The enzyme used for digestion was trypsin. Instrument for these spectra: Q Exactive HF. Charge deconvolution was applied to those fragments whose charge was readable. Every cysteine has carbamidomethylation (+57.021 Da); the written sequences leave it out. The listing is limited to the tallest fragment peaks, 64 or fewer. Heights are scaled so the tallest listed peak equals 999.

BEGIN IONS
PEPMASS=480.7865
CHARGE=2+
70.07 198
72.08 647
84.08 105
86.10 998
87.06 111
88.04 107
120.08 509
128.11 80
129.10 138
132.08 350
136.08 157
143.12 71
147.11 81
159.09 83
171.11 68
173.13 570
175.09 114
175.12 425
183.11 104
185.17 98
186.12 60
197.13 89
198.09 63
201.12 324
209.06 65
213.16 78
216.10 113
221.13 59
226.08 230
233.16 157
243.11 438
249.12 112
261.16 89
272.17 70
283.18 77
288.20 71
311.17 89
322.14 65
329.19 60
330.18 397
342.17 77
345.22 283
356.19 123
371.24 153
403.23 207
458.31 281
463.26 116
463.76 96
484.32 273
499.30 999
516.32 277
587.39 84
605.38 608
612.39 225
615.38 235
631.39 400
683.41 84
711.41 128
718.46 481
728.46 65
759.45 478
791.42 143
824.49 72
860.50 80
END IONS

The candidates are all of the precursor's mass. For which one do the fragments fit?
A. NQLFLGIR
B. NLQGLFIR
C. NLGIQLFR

Candidate A, NQLFLGIR. b and y ions matched in the spectrum: 8 for A, 4 for B and 1 for C.

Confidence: 99%
Peak annotations: 86.10 = L/I immonium | 87.06 = a1 | 120.08 = F immonium | 175.12 = y1 | 226.08 = b2-NH3 | 243.11 = b2 | 288.20 = y2 | 345.22 = y3 | 356.19 = b3 | 458.31 = y4 | 605.38 = y5 | 718.46 = y6